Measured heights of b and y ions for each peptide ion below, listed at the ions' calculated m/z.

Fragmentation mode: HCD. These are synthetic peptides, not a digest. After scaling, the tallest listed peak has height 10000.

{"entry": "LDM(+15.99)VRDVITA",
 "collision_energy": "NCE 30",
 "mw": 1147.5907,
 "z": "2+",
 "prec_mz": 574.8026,
 "ions": [[191.103, 9399, "y2"], [229.118, 900, "b2"], [304.187, 300, "y3"], [373.679, 1400, "b6(2+)"], [376.154, 400, "b3"], [423.213, 2400, "b7(2+)"], [479.755, 600, "b8(2+)"], [530.279, 1700, "b9(2+)"], [631.323, 200, "b5"], [674.383, 500, "y6"], [746.350, 1100, "b6"], [773.452, 400, "y7"], [845.419, 7202, "b7"], [920.487, 500, "y8"], [958.503, 10000, "b8"], [1035.514, 400, "y9"], [1059.550, 300, "b9"]]}

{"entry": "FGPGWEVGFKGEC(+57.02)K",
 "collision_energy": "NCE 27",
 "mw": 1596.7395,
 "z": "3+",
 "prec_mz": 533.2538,
 "ions": [[205.097, 2581, "b2"], [307.143, 1290, "y2"], [462.734, 1612, "y8(2+)"], [493.208, 968, "y4"], [527.255, 1612, "y9(2+)"], [620.295, 2258, "y10(2+)"], [621.302, 968, "y5"], [648.806, 6126, "y11(2+)"], [697.332, 9677, "y12(2+)"], [725.843, 10000, "y13(2+)"], [825.392, 1612, "y7"], [924.461, 968, "y8"], [1053.503, 645, "y9"]]}

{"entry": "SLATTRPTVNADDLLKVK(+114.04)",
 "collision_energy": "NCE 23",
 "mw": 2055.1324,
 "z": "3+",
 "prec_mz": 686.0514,
 "ions": [[201.123, 2600, "b2"], [261.156, 800, "y1"], [272.160, 900, "b3"], [360.224, 700, "y2"], [373.208, 300, "b4"], [464.267, 100, "b9(2+)"], [488.319, 1500, "y3"], [508.293, 200, "y8(2+)"], [521.288, 600, "b10(2+)"], [556.807, 700, "b11(2+)"], [565.314, 300, "y9(2+)"], [601.403, 2300, "y4"], [614.320, 400, "b12(2+)"], [630.357, 700, "b6"], [671.833, 1700, "b13(2+)"], [713.899, 500, "y12(2+)"], [728.376, 1100, "b14(2+)"], [784.918, 300, "b15(2+)"], [791.949, 300, "y13(2+)"], [828.457, 200, "b8"], [829.514, 1000, "y6"], [842.473, 1300, "y14(2+)"], [848.965, 100, "b16(2+)"], [892.997, 3301, "y15(2+)"], [898.499, 1100, "b17(2+)"], [927.526, 900, "b9"], [928.515, 10000, "y16(2+)"], [944.541, 1300, "y7"], [1015.578, 400, "y8"], [1041.569, 300, "b10"], [1112.606, 200, "b11"], [1129.621, 300, "y9"], [1342.660, 400, "b13"], [1568.828, 100, "b15"]]}

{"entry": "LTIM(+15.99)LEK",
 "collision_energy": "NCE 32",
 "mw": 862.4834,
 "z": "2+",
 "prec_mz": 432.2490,
 "ions": [[147.113, 3701, "y1"], [215.139, 5601, "b2"], [276.155, 2500, "y2"], [325.183, 900, "y5(2+)"], [375.707, 300, "y6(2+)"], [389.239, 5601, "y3"], [475.258, 1500, "b4"], [536.275, 7300, "y4"], [649.359, 9702, "y5"], [750.407, 10000, "y6"]]}

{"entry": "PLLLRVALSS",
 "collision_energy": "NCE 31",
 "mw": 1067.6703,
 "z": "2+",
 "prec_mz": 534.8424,
 "ions": [[106.050, 800, "y1"], [193.082, 3101, "y2"], [211.144, 5400, "b2"], [306.166, 300, "y3"], [324.228, 1300, "b3"], [346.745, 400, "b6(2+)"], [382.263, 3601, "b7(2+)"], [437.312, 300, "b4"], [438.805, 1899, "b8(2+)"], [482.321, 1899, "b9(2+)"], [593.413, 400, "b5"], [632.373, 1200, "y6"], [692.482, 500, "b6"], [745.457, 3201, "y7"], [763.519, 2800, "b7"], [858.541, 10000, "y8"], [876.603, 3999, "b8"], [963.635, 900, "b9"], [971.625, 3000, "y9"]]}

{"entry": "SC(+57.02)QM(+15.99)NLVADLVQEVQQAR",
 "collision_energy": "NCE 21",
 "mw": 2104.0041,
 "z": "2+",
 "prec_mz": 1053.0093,
 "ions": [[175.119, 3333, "y1"], [246.156, 1666, "y2"], [374.215, 3333, "y3"], [502.273, 5000, "y4"], [601.342, 3333, "y5"], [730.384, 1666, "y6"], [750.291, 3333, "b6"], [849.359, 5000, "b7"], [858.443, 6665, "y7"], [957.511, 3333, "y8"], [1070.595, 1666, "y9"], [1185.622, 3333, "y10"], [1247.576, 3333, "b11"], [1256.659, 10000, "y11"], [1355.728, 5000, "y12"], [1603.745, 3333, "b14"]]}

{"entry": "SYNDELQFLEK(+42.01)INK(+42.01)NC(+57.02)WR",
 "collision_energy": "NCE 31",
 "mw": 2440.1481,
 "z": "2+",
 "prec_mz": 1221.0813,
 "ions": [[175.119, 1600, "y1"], [251.103, 1500, "b2"], [361.198, 1200, "y2"], [365.146, 300, "b3"], [480.173, 1801, "b4"], [521.229, 2100, "y3"], [609.215, 1300, "b5"], [635.272, 4099, "y4"], [722.299, 900, "b6"], [805.377, 2700, "y5"], [850.358, 1000, "b7"], [919.420, 10000, "y6"], [997.426, 1000, "b8"], [1032.504, 6299, "y7"], [1110.510, 200, "b9"], [1202.610, 5801, "y8"], [1331.652, 6401, "y9"], [1444.737, 5298, "y10"], [1591.805, 4500, "y11"], [1719.864, 1899, "y12"], [1832.948, 300, "y13"]]}

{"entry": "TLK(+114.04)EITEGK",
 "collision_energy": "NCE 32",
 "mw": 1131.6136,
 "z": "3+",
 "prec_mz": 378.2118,
 "ions": [[147.113, 3000, "y1"], [204.134, 10000, "y2"], [215.139, 2400, "b2"], [217.616, 200, "y4(2+)"], [229.142, 200, "b3(2+)"], [333.177, 2400, "y3"], [350.205, 300, "b5(2+)"], [434.225, 8398, "y4"], [457.277, 1500, "b3"], [547.309, 3101, "y5"], [586.320, 800, "b4"], [676.351, 3401, "y6"]]}

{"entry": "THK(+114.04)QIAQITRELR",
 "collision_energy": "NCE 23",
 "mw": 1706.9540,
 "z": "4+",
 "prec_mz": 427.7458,
 "ions": [[239.114, 1000, "b2"], [241.130, 200, "b3(2+)"], [288.203, 500, "y2"], [305.159, 900, "b4(2+)"], [329.530, 200, "y8(3+)"], [337.701, 300, "y5(2+)"], [361.701, 900, "b5(2+)"], [367.224, 200, "y9(3+)"], [394.243, 1200, "y6(2+)"], [397.219, 800, "b6(2+)"], [417.246, 100, "y3"], [458.272, 6099, "y7(2+)"], [461.249, 200, "b7(2+)"], [481.252, 200, "b3"], [490.623, 1600, "y11(3+)"], [493.791, 10000, "y8(2+)"], [536.309, 600, "y12(3+)"], [550.333, 3701, "y9(2+)"], [609.310, 600, "b4"], [614.362, 800, "y10(2+)"], [722.394, 200, "b5"]]}

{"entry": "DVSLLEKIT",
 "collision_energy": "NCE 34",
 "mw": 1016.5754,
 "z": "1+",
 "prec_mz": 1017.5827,
 "ions": [[215.103, 4355, "b2"], [233.150, 484, "y2"], [302.135, 10000, "b3"], [361.245, 4517, "y3"], [415.219, 8228, "b4"], [490.287, 1451, "y4"], [528.303, 4517, "b5"], [603.371, 484, "y5"], [657.345, 1774, "b6"], [785.440, 484, "b7"], [803.487, 161, "y7"], [898.524, 3547, "b8"]]}

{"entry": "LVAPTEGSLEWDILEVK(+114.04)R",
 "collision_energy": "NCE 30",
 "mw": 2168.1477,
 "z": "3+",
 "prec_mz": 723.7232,
 "ions": [[175.119, 1801, "y1"], [213.160, 8701, "b2"], [284.197, 2500, "b3"], [379.730, 1000, "y5(2+)"], [417.257, 1899, "y2"], [436.272, 400, "y6(2+)"], [516.325, 4099, "y3"], [586.825, 600, "y8(2+)"], [611.340, 500, "b6"], [645.368, 8799, "y4"], [668.361, 200, "b7"], [755.393, 600, "b8"], [758.452, 10000, "y5"], [779.915, 400, "y12(2+)"], [844.436, 500, "y13(2+)"], [868.477, 300, "b9"], [871.536, 3000, "y6"], [894.960, 600, "y14(2+)"], [943.486, 6299, "y15(2+)"], [979.005, 4099, "y16(2+)"], [986.563, 4800, "y7"], [997.520, 1000, "b10"], [1028.539, 200, "y17(2+)"], [1172.642, 2900, "y8"], [1298.626, 600, "b12"], [1301.685, 1700, "y9"], [1414.769, 600, "y10"], [1501.801, 300, "y11"], [1558.822, 500, "y12"]]}

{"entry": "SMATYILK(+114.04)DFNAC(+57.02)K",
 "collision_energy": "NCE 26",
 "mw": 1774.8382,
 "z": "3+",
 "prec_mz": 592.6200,
 "ions": [[147.113, 400, "y1"], [219.080, 3201, "b2"], [290.117, 900, "b3"], [307.143, 800, "y2"], [378.181, 600, "y3"], [391.165, 400, "b4"], [492.223, 1000, "y4"], [498.732, 1400, "y7(2+)"], [554.228, 200, "b5"], [555.274, 2000, "y8(2+)"], [611.816, 1899, "y9(2+)"], [639.292, 1100, "y5"], [667.312, 300, "b6"], [693.348, 2700, "y10(2+)"], [735.358, 200, "b12(2+)"], [743.872, 2900, "y11(2+)"], [754.319, 3201, "y6"], [779.390, 10000, "y12(2+)"], [780.396, 2000, "b7"], [844.910, 400, "y13(2+)"], [996.457, 2400, "y7"], [1109.541, 2200, "y8"], [1222.625, 700, "y9"], [1385.688, 200, "y10"]]}

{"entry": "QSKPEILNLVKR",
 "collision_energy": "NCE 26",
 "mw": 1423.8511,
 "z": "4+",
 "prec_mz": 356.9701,
 "ions": [[175.119, 1700, "y1"], [201.645, 300, "y3(2+)"], [258.187, 600, "y4(2+)"], [285.864, 200, "y7(3+)"], [303.214, 3999, "y2"], [315.208, 2400, "y5(2+)"], [361.229, 1500, "y9(3+)"], [371.750, 10000, "y6(2+)"], [402.282, 4500, "y3"], [403.927, 700, "y10(3+)"], [428.292, 3701, "y7(2+)"], [432.938, 1000, "y11(3+)"], [492.814, 1200, "y8(2+)"], [515.366, 3401, "y4"], [541.340, 6499, "y9(2+)"], [629.409, 5400, "y5"], [742.493, 1500, "y6"], [855.577, 500, "y7"], [984.620, 100, "y8"]]}

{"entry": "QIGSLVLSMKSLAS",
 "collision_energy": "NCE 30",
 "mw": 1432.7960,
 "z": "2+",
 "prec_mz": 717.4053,
 "ions": [[106.050, 1600, "y1"], [177.087, 2800, "y2"], [242.150, 7100, "b2"], [299.171, 2900, "b3"], [386.203, 2900, "b4"], [499.287, 3000, "b5"], [505.298, 3799, "y5"], [572.823, 2300, "b11(2+)"], [598.356, 2400, "b6"], [636.339, 1899, "y6"], [664.884, 800, "b13(2+)"], [723.371, 7202, "y7"], [836.455, 10000, "y8"], [929.512, 1100, "b9"], [935.523, 4700, "y9"], [1048.607, 1899, "y10"], [1135.639, 1000, "y11"], [1192.661, 5898, "y12"]]}